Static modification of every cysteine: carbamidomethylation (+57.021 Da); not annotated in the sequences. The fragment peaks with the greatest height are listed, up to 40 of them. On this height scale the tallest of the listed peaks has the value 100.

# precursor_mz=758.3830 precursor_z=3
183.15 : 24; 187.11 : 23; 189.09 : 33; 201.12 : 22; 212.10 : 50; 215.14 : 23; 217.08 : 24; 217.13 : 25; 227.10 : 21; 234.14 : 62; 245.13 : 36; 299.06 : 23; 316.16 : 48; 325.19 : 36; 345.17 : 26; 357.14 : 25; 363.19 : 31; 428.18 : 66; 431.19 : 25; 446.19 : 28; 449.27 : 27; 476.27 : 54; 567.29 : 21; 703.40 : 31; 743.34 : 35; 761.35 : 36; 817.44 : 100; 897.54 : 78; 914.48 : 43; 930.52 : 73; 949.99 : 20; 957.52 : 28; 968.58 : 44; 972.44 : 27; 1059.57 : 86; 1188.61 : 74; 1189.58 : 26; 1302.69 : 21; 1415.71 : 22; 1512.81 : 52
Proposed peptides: {"DTGTAPFAPNLEEINNILESK": 0.99}
PTMs: none; Share of listed intensity explained: 72%; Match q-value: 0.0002; From protein: Cordon-bleu protein-like 1 (COBLL1, Q53SF7); Residues whose order the peaks leave open: D1-T2, G3-T4, P6-A8, P9-N10, N16-I17, S20-K21
Explained peaks: y2 at 234.14, y3 at 363.19, y4 at 476.27, y6 at 703.40, y7 at 817.44, y8 at 930.52, y9 at 1059.57, y10 at 1188.61, y13 at 1512.81, y16++ at 914.48, y17++ at 949.99, b2 at 217.08, b5 at 446.19, b8 at 761.35, b10 at 972.44, y3-H2O at 345.17, b4-H2O at 357.14, b5-H2O at 428.18, b8-H2O at 743.34, a2 at 189.09, internal PN at 212.10, internal PF-CO at 217.13, internal PF at 245.13, internal APF at 316.16, internal PNL at 325.19

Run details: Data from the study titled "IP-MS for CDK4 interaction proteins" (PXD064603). This sample is of Homo sapiens origin. Experimental condition: strain: HEK-293T; material: cells; genotype: Flag-CDK4 overexpression; treatment: anti-Flag immunoprecipitation; time: 48 h after transfection; extract: Flag M2-agarose pull-down, SDS-PAGE. Digested with trypsin. Run on Orbitrap Fusion Lumos, fragmented with HCD.